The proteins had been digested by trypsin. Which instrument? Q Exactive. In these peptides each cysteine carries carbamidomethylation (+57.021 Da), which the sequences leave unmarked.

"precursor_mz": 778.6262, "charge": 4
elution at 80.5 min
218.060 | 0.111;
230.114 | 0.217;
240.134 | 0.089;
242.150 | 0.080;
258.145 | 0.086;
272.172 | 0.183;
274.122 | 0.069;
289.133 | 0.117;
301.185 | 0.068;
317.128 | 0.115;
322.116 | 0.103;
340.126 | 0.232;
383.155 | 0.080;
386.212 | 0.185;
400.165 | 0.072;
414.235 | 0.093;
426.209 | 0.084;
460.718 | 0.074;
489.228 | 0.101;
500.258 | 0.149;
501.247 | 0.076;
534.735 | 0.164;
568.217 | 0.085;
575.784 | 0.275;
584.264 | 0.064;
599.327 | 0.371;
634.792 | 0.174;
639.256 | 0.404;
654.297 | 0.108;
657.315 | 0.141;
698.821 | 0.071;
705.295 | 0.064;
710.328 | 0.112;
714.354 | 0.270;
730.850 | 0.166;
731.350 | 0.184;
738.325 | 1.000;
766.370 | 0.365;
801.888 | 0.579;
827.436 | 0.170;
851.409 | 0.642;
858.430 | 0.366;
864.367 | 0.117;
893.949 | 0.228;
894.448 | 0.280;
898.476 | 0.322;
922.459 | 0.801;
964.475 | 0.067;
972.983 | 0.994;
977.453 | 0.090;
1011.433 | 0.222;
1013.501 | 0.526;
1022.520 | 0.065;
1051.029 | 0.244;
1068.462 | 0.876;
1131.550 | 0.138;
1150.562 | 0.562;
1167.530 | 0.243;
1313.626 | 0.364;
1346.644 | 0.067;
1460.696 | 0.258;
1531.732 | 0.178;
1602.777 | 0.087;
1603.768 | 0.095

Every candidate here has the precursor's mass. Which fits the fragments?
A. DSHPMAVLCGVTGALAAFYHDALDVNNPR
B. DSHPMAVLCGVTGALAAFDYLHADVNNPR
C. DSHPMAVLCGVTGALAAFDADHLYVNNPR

A; DSHPMAVLCGVTGALAAFYHDALDVNNPR. b and y ions with a match: 37 for A, 32 for B and 31 for C.

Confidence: high
Fragment matches: 218.060 internal CG; 230.114 internal TGA; 240.134 internal GVT-H2O; 242.150 internal GAL; 258.145 internal GVT; 272.172 y2; 274.122 internal LC; 317.128 internal CGV; 322.116 b3-H2O; 340.126 b3; 386.212 y3; 426.209 b8++; 500.258 y4; 534.735 b10++; 568.217 b5; 575.784 y10++; 584.264 b11++; 599.327 y5; 634.792 b12++; 639.256 b6; 654.297 b13-H2O++; 657.315 y11++; 698.821 b14++; 710.328 a7; 714.354 y6; 730.850 y12++; 731.350 y12++ iso1; 738.325 b7; 766.370 y13++; 801.888 y14++; 827.436 y7; 851.409 b8; 858.430 y15++; 893.949 y16++; 894.448 y16++ iso1; 898.476 y8; 922.459 y17++; 964.475 y18-NH3++; 972.983 y18++; 1011.433 b9; 1013.501 y9; 1022.520 y19++; 1051.029 y20++; 1068.462 b10; 1150.562 y10; 1167.530 b11; 1313.626 y11; 1460.696 y12; 1531.732 y13; 1602.777 y14; 1603.768 y14 iso1